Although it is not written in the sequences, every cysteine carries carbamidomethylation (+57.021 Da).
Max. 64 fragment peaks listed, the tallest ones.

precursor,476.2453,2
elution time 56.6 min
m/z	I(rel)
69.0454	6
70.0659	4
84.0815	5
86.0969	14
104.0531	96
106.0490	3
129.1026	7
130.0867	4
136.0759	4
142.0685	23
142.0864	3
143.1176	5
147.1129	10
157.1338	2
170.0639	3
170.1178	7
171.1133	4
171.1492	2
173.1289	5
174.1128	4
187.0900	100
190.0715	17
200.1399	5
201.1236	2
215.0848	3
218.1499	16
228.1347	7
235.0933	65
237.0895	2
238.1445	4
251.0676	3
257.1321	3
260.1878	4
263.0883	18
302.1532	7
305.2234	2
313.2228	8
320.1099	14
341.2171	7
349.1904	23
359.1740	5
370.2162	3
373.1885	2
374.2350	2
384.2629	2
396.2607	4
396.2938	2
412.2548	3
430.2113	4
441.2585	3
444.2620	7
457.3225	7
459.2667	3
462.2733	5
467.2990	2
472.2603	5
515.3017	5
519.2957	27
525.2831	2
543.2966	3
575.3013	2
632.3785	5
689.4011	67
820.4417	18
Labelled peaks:
K-NH3 immonium: 84.0815
L/I immonium: 86.0969
M immonium: 104.0531
y1-H2O: 129.1026
y1-NH3: 130.0867
int(GL-CO): 143.1176
y1: 147.1129
int(GL): 171.1133
y2-H2O: 200.1399
y2-NH3: 201.1236
y2: 218.1499
int(GLG): 228.1347
a2: 235.0933
b2: 263.0883
int(MGL): 302.1532
b3: 320.1099
int(GLGL): 341.2171
y3: 349.1904
int(MGLG): 359.1740
int(GLMA): 373.1885
y4-H2O: 444.2620
y4: 462.2733
y5: 519.2957
y6: 632.3785
y7: 689.4011
y8: 820.4417
Best match: MMGLGLMAK
Probability: 99%
Also possible: none in contention
Formula: C40H74N10O10S3
Theoretical neutral mass: 950.4752 Da
Precursor error: +0.9 ppm
Matched intensity: 63%
Observed mass: 950.476 Da

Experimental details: The sample is from Homo sapiens. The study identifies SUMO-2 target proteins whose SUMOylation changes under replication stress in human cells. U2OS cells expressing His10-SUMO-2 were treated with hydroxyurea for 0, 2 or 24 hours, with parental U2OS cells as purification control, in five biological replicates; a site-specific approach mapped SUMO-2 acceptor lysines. Experimental condition: strain: U2OS; treatment: hydroxyurea; time: 24 h; extract: His10-SUMO-2 conjugate purification (denaturing). The protease here was trypsin. Ions fragmented via HCD.